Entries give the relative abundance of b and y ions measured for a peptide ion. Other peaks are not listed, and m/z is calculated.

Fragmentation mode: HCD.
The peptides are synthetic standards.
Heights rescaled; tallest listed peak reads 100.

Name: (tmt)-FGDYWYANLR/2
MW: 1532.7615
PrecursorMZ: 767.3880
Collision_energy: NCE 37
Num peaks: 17
175.119 67 y1
288.203 16 y2
377.239 25 b1
402.246 5 y3
434.260 10 b2
473.283 13 y4
549.287 100 b3
636.346 13 y5
712.350 43 b4
822.426 10 y6
898.430 45 b5
985.489 62 y7
1061.493 15 b6
1100.516 4 y8
1132.530 11 b7
1157.537 15 y9
1246.573 9 b8

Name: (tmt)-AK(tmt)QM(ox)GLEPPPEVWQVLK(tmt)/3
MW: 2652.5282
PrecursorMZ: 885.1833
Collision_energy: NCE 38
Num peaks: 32
301.207 5 b1
329.736 3 b2 2+
376.276 68 y1
393.766 9 b3 2+
467.283 5 b4 2+
489.360 77 y2
495.794 17 b5 2+
552.336 30 b6 2+
588.428 55 y3
614.369 8 y8 2+
616.857 80 b7 2+
658.465 10 b2
662.895 100 y9 2+
665.384 52 b8 2+
711.421 50 y10 2+
713.910 4 b9 2+
716.487 46 y4
786.524 10 b3
826.958 9 b11 2+
876.492 5 b12 2+
902.566 48 y5
934.513 2 y14 2+
990.581 2 b5
1001.635 14 y6
1033.561 2 b14 2+
1103.665 7 b6
1130.677 6 y7
1227.730 24 y8
1232.707 29 b7
1324.783 15 y9
1329.760 1 b8
1421.835 11 y10

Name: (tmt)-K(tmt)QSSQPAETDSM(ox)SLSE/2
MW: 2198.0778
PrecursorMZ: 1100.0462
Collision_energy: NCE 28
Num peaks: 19
587.428 7 b1
657.875 17 b8 2+
669.276 12 y6
708.398 12 b9 2+
715.487 5 b2
765.912 90 b10 2+
809.428 16 b11 2+
882.946 35 b12 2+
889.551 9 b4
926.462 56 b13 2+
983.004 100 b14 2+
1014.393 4 y9
1017.609 62 b5
1026.520 64 b15 2+
1182.483 28 y11
1185.699 12 b7
1314.742 17 b8
1415.789 6 b9
1530.816 8 b10

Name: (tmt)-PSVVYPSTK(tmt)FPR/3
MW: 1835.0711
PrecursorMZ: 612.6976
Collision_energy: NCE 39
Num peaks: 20
175.119 23 y1
272.172 10 y2
414.255 9 b2
419.240 5 y3
439.276 2 y5 2+
513.323 35 b3
531.319 17 y7 2+
612.392 100 b4
612.851 78 y8 2+
662.385 5 y9 2+
709.426 6 b9 2+
755.435 3 y11 2+
775.455 13 b5
782.961 3 b10 2+
877.546 2 y5
964.578 2 y6
1061.630 21 y7
1224.694 9 y8
1323.762 4 y9
1509.863 2 y11

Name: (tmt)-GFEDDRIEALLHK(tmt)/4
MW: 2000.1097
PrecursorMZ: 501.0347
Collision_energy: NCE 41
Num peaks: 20
257.171 67 y2 2+
287.192 5 b1
313.713 4 y3 2+
376.276 100 y1
434.260 7 b2
441.936 3 y9 3+
470.295 1 y6 2+
475.232 17 b6 2+
513.335 55 y2
531.775 7 b7 2+
563.303 10 b3
596.296 80 b8 2+
626.419 7 y3
631.814 56 b9 2+
678.330 39 b4
688.356 34 b10 2+
744.898 7 b11 2+
793.357 8 b5
1191.584 4 b8
1262.621 3 b9

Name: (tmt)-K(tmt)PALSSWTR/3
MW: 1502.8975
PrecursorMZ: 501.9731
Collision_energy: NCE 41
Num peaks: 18
175.119 63 y1
276.167 7 y2
294.218 36 b1 2+
342.744 4 b2 2+
378.263 24 b3 2+
434.805 19 b4 2+
462.246 7 y3
478.321 36 b5 2+
521.837 25 b6 2+
549.278 9 y4
587.428 19 b1
636.310 19 y5
665.400 7 b8 2+
749.394 17 y6
820.431 17 y7
868.602 3 b4
917.484 100 y8
1042.666 4 b6

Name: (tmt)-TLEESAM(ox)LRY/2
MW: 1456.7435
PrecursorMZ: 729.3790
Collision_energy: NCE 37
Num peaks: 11
331.218 52 b1
338.182 13 y2
444.302 35 b2
451.266 26 y3
573.345 61 b3
638.842 9 b9 2+
702.387 74 b4
789.419 70 b5
860.456 100 b6
1007.492 17 b7
1120.576 9 b8